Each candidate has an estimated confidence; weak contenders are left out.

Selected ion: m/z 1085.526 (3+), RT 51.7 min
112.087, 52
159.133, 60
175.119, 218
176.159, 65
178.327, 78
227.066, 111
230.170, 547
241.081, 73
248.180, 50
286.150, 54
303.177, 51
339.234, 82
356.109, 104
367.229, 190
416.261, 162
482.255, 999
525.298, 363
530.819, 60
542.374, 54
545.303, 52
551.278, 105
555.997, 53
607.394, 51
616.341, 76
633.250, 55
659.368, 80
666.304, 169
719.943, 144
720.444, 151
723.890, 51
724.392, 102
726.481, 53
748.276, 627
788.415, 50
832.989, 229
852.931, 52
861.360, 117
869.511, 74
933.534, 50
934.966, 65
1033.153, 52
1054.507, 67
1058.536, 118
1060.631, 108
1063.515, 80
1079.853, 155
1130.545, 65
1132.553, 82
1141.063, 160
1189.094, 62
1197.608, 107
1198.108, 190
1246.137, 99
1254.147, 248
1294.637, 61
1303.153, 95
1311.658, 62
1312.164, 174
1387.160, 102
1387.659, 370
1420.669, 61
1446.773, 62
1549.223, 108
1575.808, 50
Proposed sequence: (tmt)-HDC(triox)DLLREQYEEEQESK(tmt)AELQR, probability 0.90
Modified residues: a TMT 6/10/11-plex tag on the N-terminus, trioxidation on C3 and a TMT 6/10/11-plex tag on K17 | Molecular formula: C129[13C]8H218N36[15N]2O51S | Calculated monoisotopic mass: 3253.5563 Da | Matched intensity: 63% | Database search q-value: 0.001 | Protein match: Myosin-2 (Myh2, G3UW82) | Protein positions: 1345-1366 | Protein's organism: Mus musculus
Marked peaks: b2 = 482.255, b4 = 748.276, intact tag = 230.170, y18^2 = 1254.147, y1 = 175.119, b1 = 367.229, y17^2 isotope = 1198.108, y19^2 isotope = 1312.164, y3 = 416.261, y16^2 = 1141.063, precursor-NH3^3 = 1079.853, b5 = 861.360, y7 = 1060.631, y17^2 = 1197.608, y20^2 = 1387.160, y19-NH3^2 = 1303.153, a1 = 339.234, y16-NH3^2 = 1132.553, y9^2 = 659.368, y5 = 616.341, y15-NH3^2 = 1054.507, b7 = 1130.545, y17-NH3^2 = 1189.094, y10 = 1446.773, y19^2 = 1311.658, y7^2 = 530.819, b3 = 633.250, y2-NH3 = 286.150, y12^2 = 852.931, imm. R-NH3 = 112.087, y4 = 545.303, y10^2 = 723.890, y2 = 303.177, y11 = 1575.808, y11^2 = 788.415

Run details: Source species: Mus musculus. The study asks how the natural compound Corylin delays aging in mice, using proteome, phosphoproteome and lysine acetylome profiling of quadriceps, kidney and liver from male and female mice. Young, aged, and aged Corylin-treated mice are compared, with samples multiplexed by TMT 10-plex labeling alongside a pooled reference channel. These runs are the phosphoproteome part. The enzyme used for digestion was trypsin. Instrument for these spectra: Orbitrap Fusion Lumos.